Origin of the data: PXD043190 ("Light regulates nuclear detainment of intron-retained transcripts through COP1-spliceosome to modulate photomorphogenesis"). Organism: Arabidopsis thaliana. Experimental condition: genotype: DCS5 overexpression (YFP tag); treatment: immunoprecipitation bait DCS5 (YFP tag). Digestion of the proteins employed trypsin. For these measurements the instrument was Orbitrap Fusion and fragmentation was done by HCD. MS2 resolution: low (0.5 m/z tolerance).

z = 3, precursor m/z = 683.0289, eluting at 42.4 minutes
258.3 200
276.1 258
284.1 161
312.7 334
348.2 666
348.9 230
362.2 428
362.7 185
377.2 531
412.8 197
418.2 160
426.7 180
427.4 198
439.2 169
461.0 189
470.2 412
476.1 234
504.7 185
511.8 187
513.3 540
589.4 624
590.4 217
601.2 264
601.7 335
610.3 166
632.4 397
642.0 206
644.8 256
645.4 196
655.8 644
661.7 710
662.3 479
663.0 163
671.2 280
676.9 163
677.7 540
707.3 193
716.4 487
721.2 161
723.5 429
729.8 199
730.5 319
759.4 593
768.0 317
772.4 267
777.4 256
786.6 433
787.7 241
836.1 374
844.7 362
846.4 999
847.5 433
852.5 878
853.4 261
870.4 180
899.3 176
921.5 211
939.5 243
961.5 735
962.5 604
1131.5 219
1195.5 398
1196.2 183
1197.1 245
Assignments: {"276.1": "y2", "362.2": "b6^2+", "377.2": "y3", "426.7": "b7^2+", "470.2": "b8^2+", "476.1": "y4", "513.3": "b4", "589.4": "y5", "590.4": "y5 iso1", "601.7": "b10^2+", "610.3": "b5", "644.8": "b11^2+", "663.0": "y12^2+", "723.5": "b6", "729.8": "b13^2+", "759.4": "y7", "768.0": "y14^2+", "777.4": "b14-18^2+", "786.6": "b14^2+", "836.1": "b15^2+", "846.4": "y8", "847.5": "y8 iso1", "852.5": "b7", "853.4": "b7 iso1", "921.5": "b8-18", "939.5": "b8", "961.5": "y9", "1195.5": "y11"}
Peptide: LRKDPLESM(+15.99)DSGILVTEK
Match probability: 99%
Also possible: n/a
PTMs: oxidation on M9; Precursor error: -0.9 ppm; Backbone bonds with an ion: 12 of 17; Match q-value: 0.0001; Neutral mass: 2046.065 Da; Stretches of unproven order: L1-D4, G12-I13, E17-K18